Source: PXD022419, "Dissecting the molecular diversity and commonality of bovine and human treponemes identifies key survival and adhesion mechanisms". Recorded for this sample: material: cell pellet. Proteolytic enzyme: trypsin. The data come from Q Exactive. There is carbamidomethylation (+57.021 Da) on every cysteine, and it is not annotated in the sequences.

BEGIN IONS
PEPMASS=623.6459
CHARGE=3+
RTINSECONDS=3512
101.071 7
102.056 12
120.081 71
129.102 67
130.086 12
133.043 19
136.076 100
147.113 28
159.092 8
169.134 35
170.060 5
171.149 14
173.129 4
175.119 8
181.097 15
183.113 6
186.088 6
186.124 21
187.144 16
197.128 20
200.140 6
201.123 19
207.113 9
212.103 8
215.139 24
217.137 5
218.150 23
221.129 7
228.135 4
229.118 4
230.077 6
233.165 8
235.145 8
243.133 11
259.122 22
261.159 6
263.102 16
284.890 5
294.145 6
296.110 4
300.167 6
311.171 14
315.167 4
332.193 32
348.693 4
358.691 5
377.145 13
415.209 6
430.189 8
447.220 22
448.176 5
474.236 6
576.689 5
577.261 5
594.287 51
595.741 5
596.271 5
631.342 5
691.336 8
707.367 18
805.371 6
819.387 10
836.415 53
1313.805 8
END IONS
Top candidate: GKNPVYCTIEIFDNAK
Certainty: 0.99
Formula: C83H129N21O26S
Precursor error: +1.1 ppm
Backbone bonds with an ion: 10 of 15
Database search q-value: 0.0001
Precursor neutral mass: 1867.916 Da
Order not shown by the fragments: G1-K2, P4-C7, T8-I9
Fragment annotation: 147.113 [y1]; 218.150 [y2]; 332.193 [y3]; 447.220 [y4]; 594.287 [y5]; 707.367 [y6]; 836.415 [y7]; 186.124 [b2]; 300.167 [b3]; 819.387 [b7]; 129.102 [y1-18]; 130.086 [y1-17]; 200.140 [y2-18]; 201.123 [y2-17]; 315.167 [y3-17]; 430.189 [y4-17]; 577.261 [y5-17]; 169.134 [int. PV-28]; 186.088 [int. NA]; 187.144 [int. TI-28]; 197.128 [int. PV]; 212.103 [int. NP]; 215.139 [int. TI]; 230.077 [int. DN]; 233.165 [int. IF-28]; 243.133 [int. IE]; 261.159 [int. IF]; 263.102 [int. FD]; 311.171 [int. NPV]; 377.145 [int. FDN]; 474.236 [int. NPVY]; 102.056 [imm. E]; 120.081 [imm. F]; 133.043 [imm. C(cam)]; 136.076 [imm. Y]